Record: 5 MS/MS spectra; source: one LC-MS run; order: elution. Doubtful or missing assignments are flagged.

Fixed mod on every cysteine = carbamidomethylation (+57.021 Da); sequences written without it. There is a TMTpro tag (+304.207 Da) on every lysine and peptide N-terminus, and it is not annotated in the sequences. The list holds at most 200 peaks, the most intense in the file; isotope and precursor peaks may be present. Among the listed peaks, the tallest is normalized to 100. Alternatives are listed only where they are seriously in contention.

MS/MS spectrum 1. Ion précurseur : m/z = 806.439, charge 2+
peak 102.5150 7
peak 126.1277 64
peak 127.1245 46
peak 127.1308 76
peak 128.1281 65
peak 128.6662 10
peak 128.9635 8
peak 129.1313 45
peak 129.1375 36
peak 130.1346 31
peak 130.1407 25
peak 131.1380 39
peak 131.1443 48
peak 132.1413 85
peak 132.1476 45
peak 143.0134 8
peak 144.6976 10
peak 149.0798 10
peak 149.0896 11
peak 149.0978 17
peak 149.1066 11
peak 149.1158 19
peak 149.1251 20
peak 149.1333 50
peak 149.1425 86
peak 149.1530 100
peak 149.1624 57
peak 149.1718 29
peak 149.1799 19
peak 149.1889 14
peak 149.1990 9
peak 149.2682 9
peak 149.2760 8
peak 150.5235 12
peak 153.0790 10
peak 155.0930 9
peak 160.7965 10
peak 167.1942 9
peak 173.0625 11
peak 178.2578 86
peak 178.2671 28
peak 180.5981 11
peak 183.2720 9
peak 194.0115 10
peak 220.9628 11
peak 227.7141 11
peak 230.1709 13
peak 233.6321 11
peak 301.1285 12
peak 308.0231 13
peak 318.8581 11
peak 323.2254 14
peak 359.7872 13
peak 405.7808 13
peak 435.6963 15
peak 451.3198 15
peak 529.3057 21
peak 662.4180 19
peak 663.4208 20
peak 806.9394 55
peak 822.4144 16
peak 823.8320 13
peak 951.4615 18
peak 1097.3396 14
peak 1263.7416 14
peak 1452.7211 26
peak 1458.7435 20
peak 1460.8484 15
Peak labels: none
First choice: not identified

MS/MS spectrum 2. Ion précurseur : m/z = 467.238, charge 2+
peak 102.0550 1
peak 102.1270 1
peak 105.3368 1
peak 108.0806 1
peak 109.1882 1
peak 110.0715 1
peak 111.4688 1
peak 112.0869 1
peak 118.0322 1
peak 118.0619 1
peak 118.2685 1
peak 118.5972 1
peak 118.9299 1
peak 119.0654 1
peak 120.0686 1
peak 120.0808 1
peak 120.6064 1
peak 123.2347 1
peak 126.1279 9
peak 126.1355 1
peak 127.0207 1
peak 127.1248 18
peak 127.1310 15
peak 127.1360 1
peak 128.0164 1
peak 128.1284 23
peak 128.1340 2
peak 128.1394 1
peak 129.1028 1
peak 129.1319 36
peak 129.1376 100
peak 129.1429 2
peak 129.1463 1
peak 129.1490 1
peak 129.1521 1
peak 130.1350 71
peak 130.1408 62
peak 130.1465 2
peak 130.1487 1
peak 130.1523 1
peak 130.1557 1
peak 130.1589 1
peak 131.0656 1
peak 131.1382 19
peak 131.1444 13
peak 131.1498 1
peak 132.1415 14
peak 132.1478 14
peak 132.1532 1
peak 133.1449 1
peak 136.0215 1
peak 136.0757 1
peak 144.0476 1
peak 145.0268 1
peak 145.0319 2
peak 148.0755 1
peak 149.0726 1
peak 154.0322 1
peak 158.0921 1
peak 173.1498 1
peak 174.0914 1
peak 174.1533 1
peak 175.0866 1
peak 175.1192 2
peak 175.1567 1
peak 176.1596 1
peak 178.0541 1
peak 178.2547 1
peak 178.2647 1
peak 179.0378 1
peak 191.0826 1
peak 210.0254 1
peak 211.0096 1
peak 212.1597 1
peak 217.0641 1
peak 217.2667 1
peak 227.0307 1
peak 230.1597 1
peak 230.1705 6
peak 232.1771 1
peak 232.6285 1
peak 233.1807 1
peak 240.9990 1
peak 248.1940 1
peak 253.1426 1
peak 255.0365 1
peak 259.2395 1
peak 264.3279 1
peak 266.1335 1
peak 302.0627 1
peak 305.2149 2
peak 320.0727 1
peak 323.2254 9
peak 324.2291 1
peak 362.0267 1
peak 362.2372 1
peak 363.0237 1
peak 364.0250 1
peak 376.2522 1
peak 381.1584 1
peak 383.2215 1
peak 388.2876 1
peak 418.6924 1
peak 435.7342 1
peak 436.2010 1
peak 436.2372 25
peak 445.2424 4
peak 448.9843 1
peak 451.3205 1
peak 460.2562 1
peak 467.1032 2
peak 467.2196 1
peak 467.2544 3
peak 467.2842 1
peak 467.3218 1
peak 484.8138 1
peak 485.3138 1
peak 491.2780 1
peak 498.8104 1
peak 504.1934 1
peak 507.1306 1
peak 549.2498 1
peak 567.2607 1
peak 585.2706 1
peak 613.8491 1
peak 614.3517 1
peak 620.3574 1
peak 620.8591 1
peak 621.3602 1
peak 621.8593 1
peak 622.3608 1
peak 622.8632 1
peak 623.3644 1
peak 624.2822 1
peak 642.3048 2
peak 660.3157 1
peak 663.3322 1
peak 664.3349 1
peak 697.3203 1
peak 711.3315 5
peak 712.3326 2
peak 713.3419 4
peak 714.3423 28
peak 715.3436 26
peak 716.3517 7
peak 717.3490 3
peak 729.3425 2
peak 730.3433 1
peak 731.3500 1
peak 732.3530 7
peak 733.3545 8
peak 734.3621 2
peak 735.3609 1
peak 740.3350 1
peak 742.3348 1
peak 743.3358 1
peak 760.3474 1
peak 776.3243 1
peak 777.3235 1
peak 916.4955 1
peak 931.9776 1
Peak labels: none
First choice: unknown

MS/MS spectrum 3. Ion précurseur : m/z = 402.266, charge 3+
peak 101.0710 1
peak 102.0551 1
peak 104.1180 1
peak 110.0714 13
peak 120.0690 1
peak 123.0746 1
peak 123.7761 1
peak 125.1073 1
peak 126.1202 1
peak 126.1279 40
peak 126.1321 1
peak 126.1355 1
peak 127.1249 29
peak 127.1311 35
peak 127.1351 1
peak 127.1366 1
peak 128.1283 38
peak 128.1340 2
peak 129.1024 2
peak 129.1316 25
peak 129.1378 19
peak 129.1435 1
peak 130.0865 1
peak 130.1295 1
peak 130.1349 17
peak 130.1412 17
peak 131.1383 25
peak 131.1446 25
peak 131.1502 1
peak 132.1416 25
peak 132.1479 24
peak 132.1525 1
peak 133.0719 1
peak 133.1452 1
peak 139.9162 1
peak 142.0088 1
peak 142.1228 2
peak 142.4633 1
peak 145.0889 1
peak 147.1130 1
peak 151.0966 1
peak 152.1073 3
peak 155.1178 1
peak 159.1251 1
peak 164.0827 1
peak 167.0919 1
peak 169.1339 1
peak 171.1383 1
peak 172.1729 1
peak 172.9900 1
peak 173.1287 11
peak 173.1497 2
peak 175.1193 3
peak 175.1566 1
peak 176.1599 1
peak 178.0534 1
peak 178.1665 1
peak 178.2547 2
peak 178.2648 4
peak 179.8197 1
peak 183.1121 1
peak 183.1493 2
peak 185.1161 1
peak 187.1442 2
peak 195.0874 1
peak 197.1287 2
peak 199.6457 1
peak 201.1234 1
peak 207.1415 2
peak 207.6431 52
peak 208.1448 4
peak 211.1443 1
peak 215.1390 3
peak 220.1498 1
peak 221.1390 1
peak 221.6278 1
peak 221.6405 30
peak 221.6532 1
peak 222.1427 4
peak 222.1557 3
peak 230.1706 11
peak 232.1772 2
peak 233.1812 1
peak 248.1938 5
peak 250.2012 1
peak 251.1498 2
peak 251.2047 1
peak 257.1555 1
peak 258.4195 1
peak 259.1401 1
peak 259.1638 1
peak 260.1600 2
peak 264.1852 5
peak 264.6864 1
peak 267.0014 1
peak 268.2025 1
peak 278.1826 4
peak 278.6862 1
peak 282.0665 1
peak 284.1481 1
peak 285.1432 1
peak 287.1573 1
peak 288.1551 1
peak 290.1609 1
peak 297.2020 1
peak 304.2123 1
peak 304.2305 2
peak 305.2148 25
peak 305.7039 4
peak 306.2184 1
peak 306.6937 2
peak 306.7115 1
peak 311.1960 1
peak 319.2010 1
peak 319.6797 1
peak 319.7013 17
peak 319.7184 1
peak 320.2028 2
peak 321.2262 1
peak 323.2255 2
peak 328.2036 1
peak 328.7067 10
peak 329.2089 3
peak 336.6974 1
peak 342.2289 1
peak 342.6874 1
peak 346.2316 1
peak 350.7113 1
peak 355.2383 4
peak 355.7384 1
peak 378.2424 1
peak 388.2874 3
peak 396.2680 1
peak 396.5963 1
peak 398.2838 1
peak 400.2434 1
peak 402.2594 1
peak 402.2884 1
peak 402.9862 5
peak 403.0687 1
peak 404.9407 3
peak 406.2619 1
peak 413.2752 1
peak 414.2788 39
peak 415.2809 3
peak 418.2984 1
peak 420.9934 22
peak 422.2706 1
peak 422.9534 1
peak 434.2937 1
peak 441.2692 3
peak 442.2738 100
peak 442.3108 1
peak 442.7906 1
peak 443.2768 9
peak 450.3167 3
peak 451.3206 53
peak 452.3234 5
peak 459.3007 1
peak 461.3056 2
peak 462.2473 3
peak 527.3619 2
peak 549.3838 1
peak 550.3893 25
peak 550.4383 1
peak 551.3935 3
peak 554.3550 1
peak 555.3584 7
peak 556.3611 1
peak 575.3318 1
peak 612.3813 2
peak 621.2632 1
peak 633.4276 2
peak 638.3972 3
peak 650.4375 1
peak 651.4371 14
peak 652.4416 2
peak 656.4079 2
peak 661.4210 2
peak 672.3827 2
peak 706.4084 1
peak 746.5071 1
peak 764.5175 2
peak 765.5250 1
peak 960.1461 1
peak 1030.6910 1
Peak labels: none
First choice: unassigned

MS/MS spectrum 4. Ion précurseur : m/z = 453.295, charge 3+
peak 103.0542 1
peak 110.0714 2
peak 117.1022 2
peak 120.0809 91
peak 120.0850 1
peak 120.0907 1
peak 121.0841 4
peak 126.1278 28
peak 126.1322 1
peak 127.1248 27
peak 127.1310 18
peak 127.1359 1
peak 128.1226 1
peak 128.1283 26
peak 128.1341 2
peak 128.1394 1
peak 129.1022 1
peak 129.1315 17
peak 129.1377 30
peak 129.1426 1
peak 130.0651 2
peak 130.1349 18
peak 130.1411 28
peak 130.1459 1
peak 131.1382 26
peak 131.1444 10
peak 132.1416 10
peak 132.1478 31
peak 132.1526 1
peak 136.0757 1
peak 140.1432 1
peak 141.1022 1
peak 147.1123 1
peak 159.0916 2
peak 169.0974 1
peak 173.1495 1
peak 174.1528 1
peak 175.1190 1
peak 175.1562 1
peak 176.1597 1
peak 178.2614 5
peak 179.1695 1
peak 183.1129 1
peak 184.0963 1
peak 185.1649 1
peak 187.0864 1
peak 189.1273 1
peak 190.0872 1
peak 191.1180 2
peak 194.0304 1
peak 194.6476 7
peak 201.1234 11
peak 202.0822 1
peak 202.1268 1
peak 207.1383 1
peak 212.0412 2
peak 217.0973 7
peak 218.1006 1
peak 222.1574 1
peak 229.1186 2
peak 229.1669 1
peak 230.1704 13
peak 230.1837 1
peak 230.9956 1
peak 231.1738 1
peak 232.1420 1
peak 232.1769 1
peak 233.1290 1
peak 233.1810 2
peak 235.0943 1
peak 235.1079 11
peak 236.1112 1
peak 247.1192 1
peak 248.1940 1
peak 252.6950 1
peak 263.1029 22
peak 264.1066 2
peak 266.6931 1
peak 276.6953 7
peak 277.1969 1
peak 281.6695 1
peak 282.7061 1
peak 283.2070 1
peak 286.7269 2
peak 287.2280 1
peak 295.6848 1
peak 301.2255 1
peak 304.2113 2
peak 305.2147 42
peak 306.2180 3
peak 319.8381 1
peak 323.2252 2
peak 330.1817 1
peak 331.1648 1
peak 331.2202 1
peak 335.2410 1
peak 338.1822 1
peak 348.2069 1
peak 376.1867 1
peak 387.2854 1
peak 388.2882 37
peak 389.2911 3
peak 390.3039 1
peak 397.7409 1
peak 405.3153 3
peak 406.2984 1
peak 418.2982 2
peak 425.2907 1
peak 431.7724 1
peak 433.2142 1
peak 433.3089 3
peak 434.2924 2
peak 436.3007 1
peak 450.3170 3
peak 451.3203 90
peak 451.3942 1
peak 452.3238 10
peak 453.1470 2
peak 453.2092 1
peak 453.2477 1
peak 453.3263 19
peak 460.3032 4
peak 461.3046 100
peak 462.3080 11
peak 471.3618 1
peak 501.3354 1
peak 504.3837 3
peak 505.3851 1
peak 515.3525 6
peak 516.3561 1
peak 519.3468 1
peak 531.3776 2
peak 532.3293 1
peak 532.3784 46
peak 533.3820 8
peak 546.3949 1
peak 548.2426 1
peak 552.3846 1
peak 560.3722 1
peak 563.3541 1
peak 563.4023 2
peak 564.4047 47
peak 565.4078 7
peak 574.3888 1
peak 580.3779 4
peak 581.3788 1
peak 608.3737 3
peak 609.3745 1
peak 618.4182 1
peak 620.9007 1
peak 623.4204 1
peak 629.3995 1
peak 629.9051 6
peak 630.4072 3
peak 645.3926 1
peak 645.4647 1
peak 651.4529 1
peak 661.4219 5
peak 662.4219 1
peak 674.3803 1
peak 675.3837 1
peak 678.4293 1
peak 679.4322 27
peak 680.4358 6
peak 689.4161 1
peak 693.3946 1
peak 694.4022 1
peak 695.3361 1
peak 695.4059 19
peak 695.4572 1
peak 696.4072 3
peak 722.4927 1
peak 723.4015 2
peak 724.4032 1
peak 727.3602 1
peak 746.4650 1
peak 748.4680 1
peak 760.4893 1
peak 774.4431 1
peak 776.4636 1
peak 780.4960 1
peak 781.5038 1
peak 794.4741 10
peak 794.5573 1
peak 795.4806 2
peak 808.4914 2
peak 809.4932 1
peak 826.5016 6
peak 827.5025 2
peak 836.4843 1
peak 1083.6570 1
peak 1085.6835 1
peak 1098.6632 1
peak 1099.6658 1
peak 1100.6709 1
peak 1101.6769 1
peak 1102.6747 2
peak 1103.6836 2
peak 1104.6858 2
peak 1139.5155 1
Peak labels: none
First choice: no reliable match

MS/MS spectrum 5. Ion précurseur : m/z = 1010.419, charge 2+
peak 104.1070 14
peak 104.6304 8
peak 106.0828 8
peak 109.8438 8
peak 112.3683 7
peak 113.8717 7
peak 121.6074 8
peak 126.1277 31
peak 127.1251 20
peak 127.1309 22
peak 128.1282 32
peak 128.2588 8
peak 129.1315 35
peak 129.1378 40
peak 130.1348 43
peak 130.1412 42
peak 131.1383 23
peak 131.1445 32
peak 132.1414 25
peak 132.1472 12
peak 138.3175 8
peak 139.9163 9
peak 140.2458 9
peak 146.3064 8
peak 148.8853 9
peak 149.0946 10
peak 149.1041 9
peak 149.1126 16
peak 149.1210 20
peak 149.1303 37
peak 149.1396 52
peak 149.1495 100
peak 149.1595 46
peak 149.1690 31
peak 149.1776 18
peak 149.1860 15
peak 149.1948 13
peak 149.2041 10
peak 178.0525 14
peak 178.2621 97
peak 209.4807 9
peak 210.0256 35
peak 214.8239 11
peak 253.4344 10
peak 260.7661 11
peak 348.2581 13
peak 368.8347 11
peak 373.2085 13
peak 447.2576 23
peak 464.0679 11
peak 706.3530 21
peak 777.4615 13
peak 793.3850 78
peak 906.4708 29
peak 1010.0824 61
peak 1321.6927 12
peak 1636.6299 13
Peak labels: none
First choice: none found

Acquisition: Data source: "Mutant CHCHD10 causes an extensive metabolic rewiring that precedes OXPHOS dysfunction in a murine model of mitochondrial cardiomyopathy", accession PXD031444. The sample was sourced from Mus musculus. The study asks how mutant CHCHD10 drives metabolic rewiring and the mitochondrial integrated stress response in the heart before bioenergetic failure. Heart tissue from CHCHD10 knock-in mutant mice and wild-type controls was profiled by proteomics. The sample: material: heart. Digestion protease: trypsin. Spectra were recorded on Orbitrap Fusion Lumos using HCD fragmentation.